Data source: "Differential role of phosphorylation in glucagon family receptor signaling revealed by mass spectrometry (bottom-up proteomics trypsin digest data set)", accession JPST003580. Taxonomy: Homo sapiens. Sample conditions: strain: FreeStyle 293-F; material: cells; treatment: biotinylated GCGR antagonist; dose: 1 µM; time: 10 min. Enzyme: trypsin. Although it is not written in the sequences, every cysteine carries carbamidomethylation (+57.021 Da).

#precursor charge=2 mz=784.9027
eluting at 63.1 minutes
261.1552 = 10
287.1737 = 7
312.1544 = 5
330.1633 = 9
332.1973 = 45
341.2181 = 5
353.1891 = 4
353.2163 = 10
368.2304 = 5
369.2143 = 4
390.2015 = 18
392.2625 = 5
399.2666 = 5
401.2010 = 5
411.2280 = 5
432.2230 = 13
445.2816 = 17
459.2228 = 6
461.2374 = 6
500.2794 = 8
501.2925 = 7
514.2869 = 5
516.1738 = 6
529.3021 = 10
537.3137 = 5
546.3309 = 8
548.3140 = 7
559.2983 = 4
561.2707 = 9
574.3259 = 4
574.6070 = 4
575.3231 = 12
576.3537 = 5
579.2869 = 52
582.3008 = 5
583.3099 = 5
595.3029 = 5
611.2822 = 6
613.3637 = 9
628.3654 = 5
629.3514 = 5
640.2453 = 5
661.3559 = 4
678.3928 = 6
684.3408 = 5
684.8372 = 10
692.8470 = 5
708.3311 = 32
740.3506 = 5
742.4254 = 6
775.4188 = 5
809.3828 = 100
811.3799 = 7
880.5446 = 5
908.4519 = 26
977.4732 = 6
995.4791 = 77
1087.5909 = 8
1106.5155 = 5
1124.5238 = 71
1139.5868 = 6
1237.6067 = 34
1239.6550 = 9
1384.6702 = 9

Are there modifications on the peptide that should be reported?
Nope.

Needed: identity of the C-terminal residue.
Arginine, i.e. R.

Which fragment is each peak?
332.1973 is b3 | 390.2015 is internal-FLE | 432.2230 is y3 | 445.2816 is b4 | 546.3309 is a5 | 561.2707 is y4-H2O | 574.3259 is b5 | 579.2869 is y4 | 661.3559 is b6 | 692.8470 is y11++ | 708.3311 is y5 | 742.4254 is b7-H2O | 809.3828 is y6 | 908.4519 is y7 | 977.4732 is y8-H2O | 995.4791 is y8 | 1106.5155 is y9-H2O | 1124.5238 is y9 | 1237.6067 is y10 | 1384.6702 is y11

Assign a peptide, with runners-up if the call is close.
ALFLESVTEFEQR
Confidence: 99%

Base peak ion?
The peak at m/z 809.3828 comes from y6, that is, the last 6 residues (TEFEQR), charge 1+.

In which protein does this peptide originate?
Nuclear pore complex protein Nup107 (NUP107, P57740), residues 606 to 618.